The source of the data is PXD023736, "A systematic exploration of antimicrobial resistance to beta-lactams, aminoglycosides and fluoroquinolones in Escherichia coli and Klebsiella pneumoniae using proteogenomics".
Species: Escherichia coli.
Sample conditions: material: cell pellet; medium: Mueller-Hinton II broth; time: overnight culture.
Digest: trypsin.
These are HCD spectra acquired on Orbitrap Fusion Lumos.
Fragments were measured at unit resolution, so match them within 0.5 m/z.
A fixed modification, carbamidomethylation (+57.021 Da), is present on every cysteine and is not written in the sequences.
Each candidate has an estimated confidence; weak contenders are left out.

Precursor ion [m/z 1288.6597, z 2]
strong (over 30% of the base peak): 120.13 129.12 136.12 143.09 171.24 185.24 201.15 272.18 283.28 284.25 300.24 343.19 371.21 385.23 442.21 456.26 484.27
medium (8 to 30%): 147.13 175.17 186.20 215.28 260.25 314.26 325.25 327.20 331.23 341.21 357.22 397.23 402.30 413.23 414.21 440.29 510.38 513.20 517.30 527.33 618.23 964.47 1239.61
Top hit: VAEAIAASFGSFADFKAQFTDAAIK
How sure: almost certain
Other possibilities: none
Modifications: none; Molecular formula: C119H178N28O36; Calculated mass: 2575.2959 Da; Mass error: +3.5 ppm; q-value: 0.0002; From protein: Superoxide dismutase [Fe] (sodB, P0AGD5); Position in protein: 93-117; Measured neutral mass: 2575.305 Da; Residues the ladder does not order: V1-A2, A6-D14, F15-K16, A17-F19
Interpreted peaks: imm(F) at 120.13 | y1-H2O at 129.12 | a2 at 143.09 | y1 at 147.13 | b2 at 171.24 | y2 at 260.25 | a3 at 272.18 | b3 at 300.24 | y3-NH3 at 314.26 | y3 at 331.23 | a4 at 343.19 | b4 at 371.21 | y4-NH3 at 385.23 | y4 at 402.30 | a5 at 456.26 | b5 at 484.27 | y5 at 517.30 | a6 at 527.33 | y6 at 618.23 | y9 at 964.47 | y11 at 1239.61